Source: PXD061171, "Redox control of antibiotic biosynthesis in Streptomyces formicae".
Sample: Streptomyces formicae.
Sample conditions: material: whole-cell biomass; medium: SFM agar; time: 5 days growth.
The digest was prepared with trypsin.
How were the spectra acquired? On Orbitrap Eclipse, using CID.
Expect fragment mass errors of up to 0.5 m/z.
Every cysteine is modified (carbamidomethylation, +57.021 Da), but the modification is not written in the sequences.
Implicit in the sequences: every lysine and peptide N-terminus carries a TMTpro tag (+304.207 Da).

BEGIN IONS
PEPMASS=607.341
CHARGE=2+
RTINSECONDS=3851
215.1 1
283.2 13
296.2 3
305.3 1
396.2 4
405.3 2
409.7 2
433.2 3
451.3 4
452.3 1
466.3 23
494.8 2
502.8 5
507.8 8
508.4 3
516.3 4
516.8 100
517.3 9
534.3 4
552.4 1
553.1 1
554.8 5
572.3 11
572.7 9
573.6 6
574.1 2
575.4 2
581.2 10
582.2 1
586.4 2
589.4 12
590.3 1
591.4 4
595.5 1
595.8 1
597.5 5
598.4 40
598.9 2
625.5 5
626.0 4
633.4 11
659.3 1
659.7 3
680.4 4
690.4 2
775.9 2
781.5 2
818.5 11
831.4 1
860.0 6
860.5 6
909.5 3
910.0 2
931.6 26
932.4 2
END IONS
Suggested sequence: QTVGQLTY
Probability correct: 99%
Could also be: n/a
Elemental formula: C48[13C]7H89N11[15N]2O17
Calculated mass: 1212.6675 Da
Explained intensity: 37%
Backbone bonds with an ion: 6 of 7
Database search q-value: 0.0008
Taxon: Streptomyces formicae
Precursor neutral mass: 1212.667 Da
What each peak is: [(283.2, "y2"), (396.2, "y3"), (581.2, "y5"), (680.4, "y6"), (781.5, "y7"), (433.2, "b1"), (534.3, "b2"), (633.4, "b3"), (690.4, "b4"), (818.5, "b5"), (931.6, "b6"), (516.3, "b2-H2O"), (517.3, "b2-NH3"), (598.4, "precursor-H2O(2+)"), (582.2, "y5 13C"), (932.4, "b6 13C")]